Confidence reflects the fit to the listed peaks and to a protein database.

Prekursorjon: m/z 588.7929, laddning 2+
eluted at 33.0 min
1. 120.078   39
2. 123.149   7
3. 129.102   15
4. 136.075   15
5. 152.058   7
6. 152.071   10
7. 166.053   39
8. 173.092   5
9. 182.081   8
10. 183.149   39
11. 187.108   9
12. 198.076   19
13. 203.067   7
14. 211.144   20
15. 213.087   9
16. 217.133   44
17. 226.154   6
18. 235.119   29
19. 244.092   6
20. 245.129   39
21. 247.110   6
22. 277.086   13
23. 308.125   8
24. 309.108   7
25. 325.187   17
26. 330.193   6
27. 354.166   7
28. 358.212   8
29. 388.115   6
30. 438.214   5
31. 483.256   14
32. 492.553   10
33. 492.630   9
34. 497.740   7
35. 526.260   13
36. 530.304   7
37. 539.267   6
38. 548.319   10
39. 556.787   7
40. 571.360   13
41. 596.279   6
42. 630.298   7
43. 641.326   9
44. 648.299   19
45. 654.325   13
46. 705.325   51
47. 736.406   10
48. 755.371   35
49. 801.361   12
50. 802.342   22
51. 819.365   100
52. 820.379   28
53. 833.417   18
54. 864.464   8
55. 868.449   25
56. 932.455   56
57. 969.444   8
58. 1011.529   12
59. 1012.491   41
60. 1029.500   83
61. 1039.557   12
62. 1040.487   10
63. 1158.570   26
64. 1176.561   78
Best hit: FPINGPKEQM[+15.9949]
Assignment confidence: 99%
Mods: oxidation on M10; Monoisotopic mass: 1175.5645 Da; Matched intensity: 62%; Backbone bonds with an ion: 6 of 9; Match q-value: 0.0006; Source protein: Nuclear receptor coactivator 2 (NCOA2, Q15596); Protein positions: 425-434; Measured neutral mass: 1175.571 Da; Order not shown by the fragments: P6-Q9
Ions assigned: {"imm F": 120.078, "y1": 166.053, "int(PI-28)": 183.149, "int(PI)": 211.144, "a2": 217.133, "int(PK)": 226.154, "b2": 245.129, "y2-17": 277.086, "int(PIN)": 325.187, "b3": 358.212, "int(PKEQ)": 483.256, "precursor-64^2": 556.787, "y5-18": 630.298, "y6-64": 641.326, "y5": 648.299, "y6": 705.325, "b7-18": 736.406, "y7-64": 755.371, "y7-18": 801.361, "y7-17": 802.342, "y7": 819.365, "y8-64": 868.449, "y8": 932.455, "b9": 1011.529, "y9-17": 1012.491, "y9": 1029.500}

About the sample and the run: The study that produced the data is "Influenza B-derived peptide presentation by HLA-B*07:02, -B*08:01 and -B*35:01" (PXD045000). This sample is of Homo sapiens origin. Recorded for this sample: strain: C1R.B*35:01; material: B-lymphoblastoid cells; genotype: transfected with HLA-B*35:01; treatment: uninfected; extract: HLA class I peptides immunopurified with W6/32 antibody; fraction: pool 5. Data were acquired on peptides that had not been treated with a protease. Analysis was carried out on Q Exactive.